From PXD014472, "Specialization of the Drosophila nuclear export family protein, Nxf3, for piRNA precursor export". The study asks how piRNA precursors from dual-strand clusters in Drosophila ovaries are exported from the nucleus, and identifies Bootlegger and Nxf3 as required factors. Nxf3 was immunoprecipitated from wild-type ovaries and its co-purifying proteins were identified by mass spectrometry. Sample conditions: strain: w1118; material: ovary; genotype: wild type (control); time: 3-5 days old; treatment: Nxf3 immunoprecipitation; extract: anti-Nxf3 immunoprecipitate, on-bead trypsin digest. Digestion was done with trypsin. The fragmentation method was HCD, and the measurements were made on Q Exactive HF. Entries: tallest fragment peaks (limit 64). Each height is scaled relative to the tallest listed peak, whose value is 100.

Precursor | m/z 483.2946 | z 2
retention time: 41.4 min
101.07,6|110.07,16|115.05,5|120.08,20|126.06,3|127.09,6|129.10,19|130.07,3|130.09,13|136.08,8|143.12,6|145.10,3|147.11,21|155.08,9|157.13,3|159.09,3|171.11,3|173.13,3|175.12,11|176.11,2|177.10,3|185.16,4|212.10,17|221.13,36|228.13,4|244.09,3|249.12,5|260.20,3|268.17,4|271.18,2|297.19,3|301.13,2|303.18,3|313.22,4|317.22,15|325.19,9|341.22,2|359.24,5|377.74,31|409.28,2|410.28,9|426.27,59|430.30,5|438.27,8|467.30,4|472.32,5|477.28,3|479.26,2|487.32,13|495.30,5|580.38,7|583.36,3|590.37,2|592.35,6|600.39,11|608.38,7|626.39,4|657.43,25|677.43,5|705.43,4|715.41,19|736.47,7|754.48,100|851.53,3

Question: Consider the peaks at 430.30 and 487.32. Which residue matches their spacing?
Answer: Gap of 57.02 observed, consistent with residue mass 57.02 for glycine (G).

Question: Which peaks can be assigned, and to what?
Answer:
- 147.11: y1
- 260.20: y2
- 317.22: y3
- 430.30: y4
- 487.32: y5
- 657.43: y7
- 754.48: y8
- 377.74: y8++
- 851.53: y9
- 426.27: y9++
- 115.05: b2
- 212.10: b3
- 479.26: b6
- 129.10: y1-H2O
- 130.09: y1-NH3
- 127.09: int GP-CO
- 143.12: int GL-CO
- 155.08: int GP
- 171.11: int GL
- 228.13: int GLG
- 268.17: int PGL
- 325.19: int PGLG
- 341.22: int GLGI
- 438.27: int PGLGI
- 495.30: int PGLGIG

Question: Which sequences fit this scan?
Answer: GGPPGLGIGLK, 0.99

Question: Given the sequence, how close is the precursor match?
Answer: theoretical_mz=483.2926; error=+4.2 ppm.

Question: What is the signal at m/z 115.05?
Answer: That peak, m/z 115.05, is b2: the first 2 residues (GG), charge 1+.

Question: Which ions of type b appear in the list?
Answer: b2, b3 and b6.

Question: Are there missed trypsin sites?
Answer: Zero missed sites.